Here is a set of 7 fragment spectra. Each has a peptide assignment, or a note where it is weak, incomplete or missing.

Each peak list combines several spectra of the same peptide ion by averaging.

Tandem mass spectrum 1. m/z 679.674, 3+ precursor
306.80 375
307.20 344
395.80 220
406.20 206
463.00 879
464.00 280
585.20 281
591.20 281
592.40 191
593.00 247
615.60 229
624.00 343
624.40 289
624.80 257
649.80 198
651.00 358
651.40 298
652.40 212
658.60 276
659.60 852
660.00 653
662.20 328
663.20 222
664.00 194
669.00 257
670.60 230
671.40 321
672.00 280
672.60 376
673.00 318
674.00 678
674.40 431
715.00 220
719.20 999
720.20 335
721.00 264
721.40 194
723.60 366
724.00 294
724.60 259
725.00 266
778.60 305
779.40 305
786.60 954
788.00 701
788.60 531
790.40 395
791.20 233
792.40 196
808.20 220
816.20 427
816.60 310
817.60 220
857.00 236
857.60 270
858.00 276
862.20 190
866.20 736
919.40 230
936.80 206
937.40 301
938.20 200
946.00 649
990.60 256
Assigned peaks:
  306.80 y2+ +C[+57.0215]K
  406.20 y3+ +V
  463.00 y4+ +G
  591.20 y5+ +Q
  662.20 y6+ +A
  719.20 y7+ +G
  790.40 y8+ +A
  395.80 y8++
  919.40 y9+ +E
  585.20 b5+
  990.60 b8+ +YEL
  624.00 b10++ +QE
  659.60 b11++ +A
  723.60 b13++ +GA
  788.00 b14++ +Q
  816.20 b15++ +G
  866.20 b16++ +V
  946.00 b17++ +C[+57.0215]
  857.00 b16-H2O++
  464.00 y4+ isotope
  720.20 y7+ isotope
Peptide: KTQNIYELQEAGAQGVC[+57.0215]K
Posterior probability: 0.99

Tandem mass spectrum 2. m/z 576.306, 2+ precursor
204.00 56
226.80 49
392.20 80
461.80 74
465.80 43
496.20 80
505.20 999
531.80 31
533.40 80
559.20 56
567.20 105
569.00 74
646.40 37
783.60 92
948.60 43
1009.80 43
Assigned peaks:
  204.00 y2+ +GK
  533.40 y5+ +ISE
  646.40 y6+ +I
  783.60 y7+ +H
  392.20 y7++
  1009.80 y9+ +PE
  505.20 y9++
  948.60 b9+
  496.20 y9-H2O++
  531.80 y10-H2O++
  567.20 precursor-H2O++
Peptide: AAPEHIISEGK
Posterior probability: 0.99

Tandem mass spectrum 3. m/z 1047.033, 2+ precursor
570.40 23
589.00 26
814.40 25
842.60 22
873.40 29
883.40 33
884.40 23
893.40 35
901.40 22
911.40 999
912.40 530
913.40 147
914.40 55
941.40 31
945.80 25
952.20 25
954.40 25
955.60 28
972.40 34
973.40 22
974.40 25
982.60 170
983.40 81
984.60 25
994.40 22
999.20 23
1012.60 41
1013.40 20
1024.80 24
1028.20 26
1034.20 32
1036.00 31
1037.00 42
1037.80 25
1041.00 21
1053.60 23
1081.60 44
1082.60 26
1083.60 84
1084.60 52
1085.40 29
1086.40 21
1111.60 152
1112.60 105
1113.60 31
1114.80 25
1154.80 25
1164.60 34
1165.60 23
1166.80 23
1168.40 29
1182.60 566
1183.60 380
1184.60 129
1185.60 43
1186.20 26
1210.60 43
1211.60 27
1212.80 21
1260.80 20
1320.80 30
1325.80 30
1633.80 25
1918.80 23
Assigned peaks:
  814.40 y7+
  911.40 y8+ +P
  982.60 y9+ +A
  1081.60 y10+ +V
  1210.60 y11+ +E
  883.40 b8+
  1012.60 b9+ +E
  1111.60 b10+ +V
  1182.60 b11+ +A
  1633.80 b15+
  893.40 y8-H2O+
  1164.60 b11-H2O+
  1083.60 a10+
  884.40 b8+ isotope
  912.40 y8+ isotope
  983.40 y9+ isotope
  1013.40 b9+ isotope
  1082.60 y10+ isotope
  1112.60 b10+ isotope
  1165.60 b11-H2O+ isotope
  1183.60 b11+ isotope
  1211.60 y11+ isotope
Peptide: APLVMEEIEVAPPQEGEVR
Posterior probability: 0.90

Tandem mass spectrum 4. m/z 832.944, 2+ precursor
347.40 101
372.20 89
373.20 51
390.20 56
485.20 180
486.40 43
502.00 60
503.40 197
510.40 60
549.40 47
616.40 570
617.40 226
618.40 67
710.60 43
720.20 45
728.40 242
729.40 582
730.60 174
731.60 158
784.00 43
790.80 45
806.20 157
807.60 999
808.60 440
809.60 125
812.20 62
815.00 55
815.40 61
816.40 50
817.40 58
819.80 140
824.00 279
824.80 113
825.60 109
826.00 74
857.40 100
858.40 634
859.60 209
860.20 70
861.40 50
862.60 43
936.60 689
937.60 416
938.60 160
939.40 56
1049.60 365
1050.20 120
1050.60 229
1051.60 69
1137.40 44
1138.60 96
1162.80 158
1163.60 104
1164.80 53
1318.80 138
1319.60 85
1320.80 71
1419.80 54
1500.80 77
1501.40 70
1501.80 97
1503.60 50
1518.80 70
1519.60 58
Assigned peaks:
  347.40 y3+ +TVK
  510.40 y4+ +Y
  710.60 y6+ +SL
  807.60 y7+ +P
  936.60 y8+ +E
  1049.60 y9+ +L
  1162.80 y10+ +I
  390.20 b3+ +[+42.0106]-MDT
  503.40 b4+ +L
  616.40 b5+ +I
  729.40 b6+ +L
  858.40 b7+ +E
  1318.80 b11+
  1419.80 b12+ +T
  1518.80 b13+ +V
  372.20 b3-H2O+
  485.20 b4-H2O+
  1500.80 b13-H2O+
  824.00 precursor-H2O++
  486.40 b4-H2O+ isotope
  617.40 b5+ isotope
  730.60 b6+ isotope
  808.60 y7+ isotope
  859.60 b7+ isotope
  937.60 y8+ isotope
Peptide: [+42.0106]-MDTLILEPSLYTVK
Posterior probability: 0.99

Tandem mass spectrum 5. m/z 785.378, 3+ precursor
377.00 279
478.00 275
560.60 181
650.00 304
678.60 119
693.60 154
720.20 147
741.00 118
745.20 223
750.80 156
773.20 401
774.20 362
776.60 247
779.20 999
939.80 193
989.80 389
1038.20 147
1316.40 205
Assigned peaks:
  377.00 y3+ +DSR
  478.00 y4+ +T
  720.20 y6+ +EI
  1038.20 y10+
  1316.40 b12+
  989.80 b19++
  650.00 b12-H2O++
  560.60 y11-NH3++ or y11-H2O++
  693.60 b13-H2O++ or b13-NH3++
  776.60 y15-NH3++ or y15-H2O++
  779.20 precursor-H2O+++
Peptide: QAETELITETTVSGSSEITDSR
Posterior probability: 0.60
Alternatives: another sequence or form (confidence 0.40)

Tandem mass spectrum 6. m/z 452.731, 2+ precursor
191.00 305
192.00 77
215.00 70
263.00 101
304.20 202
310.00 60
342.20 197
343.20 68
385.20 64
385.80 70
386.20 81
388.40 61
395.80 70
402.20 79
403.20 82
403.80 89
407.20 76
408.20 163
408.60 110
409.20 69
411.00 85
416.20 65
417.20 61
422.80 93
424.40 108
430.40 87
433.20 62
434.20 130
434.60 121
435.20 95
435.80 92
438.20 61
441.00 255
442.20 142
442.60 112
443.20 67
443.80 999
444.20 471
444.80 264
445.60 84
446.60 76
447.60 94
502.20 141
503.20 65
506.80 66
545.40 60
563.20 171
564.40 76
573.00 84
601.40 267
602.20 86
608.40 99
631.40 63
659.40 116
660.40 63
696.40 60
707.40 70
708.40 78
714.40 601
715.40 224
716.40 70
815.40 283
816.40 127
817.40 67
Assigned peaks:
  191.00 y2+ +TA
  304.20 y3+ +L
  403.20 y4+ +V
  563.20 y5+ +C[+57.0215]
  342.20 b5+
  502.20 b6+ +C[+57.0215]
  601.40 b7+ +V
  714.40 b8+ +L
  815.40 b9+ +T
  385.20 y4-H2O+
  696.40 b8-H2O+
  443.80 precursor-H2O++
  715.40 b8+ isotope
  816.40 b9+ isotope
Peptide: GVGGAC[+57.0215]VLTA
Posterior probability: 0.99

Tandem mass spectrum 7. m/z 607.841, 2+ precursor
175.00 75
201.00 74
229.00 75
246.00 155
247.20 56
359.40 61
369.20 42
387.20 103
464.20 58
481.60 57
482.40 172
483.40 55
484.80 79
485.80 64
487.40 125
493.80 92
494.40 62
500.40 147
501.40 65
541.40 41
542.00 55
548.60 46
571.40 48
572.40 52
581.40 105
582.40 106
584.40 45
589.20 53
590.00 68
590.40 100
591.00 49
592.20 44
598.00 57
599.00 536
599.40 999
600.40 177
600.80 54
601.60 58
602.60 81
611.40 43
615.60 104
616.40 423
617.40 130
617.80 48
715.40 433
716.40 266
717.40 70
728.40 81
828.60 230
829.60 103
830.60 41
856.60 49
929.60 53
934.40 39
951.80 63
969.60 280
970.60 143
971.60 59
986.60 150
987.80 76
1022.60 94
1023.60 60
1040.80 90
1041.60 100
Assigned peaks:
  487.40 y4+
  616.40 y5+ +E
  715.40 y6+ +V
  828.60 y7+ +L
  929.60 y8+ +T
  986.60 y9+ +G
  493.80 y9++
  387.20 b4+
  500.40 b5+ +L
  728.40 b7+ +VE
  856.60 b8+ +Q
  969.60 b9+ +L
  369.20 b4-H2O+
  482.40 b5-H2O+
  581.40 b6-H2O+
  1022.60 b10-H2O+
  571.40 a6+
  599.00 precursor-H2O++
  483.40 b5-H2O+ isotope
  501.40 b5+ isotope
  617.40 y5+ isotope
  829.60 y7+ isotope
  970.60 b9+ isotope
Peptide: DLGTLVEQLAR
Posterior probability: 0.99

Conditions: The analysed material came from Danio rerio. Spectra were acquired by CID fragmentation. Expect fragment mass errors of up to 0.5 m/z.